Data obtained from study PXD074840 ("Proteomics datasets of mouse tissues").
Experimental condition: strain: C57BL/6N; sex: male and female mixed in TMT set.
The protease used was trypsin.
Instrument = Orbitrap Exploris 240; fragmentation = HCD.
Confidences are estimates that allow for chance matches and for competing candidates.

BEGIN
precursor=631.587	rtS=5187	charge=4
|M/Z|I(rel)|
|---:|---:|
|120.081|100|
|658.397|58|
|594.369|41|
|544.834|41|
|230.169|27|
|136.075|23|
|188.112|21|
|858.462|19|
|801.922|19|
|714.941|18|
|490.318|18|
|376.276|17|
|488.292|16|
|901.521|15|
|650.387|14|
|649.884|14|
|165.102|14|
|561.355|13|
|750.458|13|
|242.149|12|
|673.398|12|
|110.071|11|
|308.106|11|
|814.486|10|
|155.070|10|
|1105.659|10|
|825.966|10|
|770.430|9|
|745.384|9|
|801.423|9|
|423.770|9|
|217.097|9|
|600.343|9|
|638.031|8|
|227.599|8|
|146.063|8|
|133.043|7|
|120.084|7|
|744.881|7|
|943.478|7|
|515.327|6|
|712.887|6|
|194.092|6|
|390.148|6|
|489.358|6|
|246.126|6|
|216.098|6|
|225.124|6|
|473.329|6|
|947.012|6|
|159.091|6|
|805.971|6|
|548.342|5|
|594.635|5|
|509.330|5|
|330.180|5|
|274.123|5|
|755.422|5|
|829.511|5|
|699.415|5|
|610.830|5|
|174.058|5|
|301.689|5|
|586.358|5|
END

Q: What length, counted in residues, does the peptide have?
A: Its length is 19 residues.

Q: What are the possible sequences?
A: (+42.01)-MFC(+57.02)LQSSQALQVLENSLRK(+229.16) - firm

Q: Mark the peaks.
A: y1 at 376.276, y5++ at 423.770, y6++ at 488.292, y7++ at 544.834, y8++ at 594.369, y9++ at 658.397, y10++ at 714.941, y11++ at 750.458, y12++ at 814.486, y14++ at 901.521, b1 at 174.058, y5-NH3 at 829.511, y9-NH3++ at 649.884, y12-NH3++ at 805.971, a1 at 146.063, int. QS at 216.098, int. LQ at 242.149, int. C(+57.02)L-CO at 246.126, int. C(+57.02)L at 274.123, int. FC(+57.02) at 308.106, immonium F at 120.081, immonium C(cam) at 133.043, cleaved tag at 230.169, y9-NH3++ iso1 at 650.387

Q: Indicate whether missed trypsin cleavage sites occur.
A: n = 1; after R18.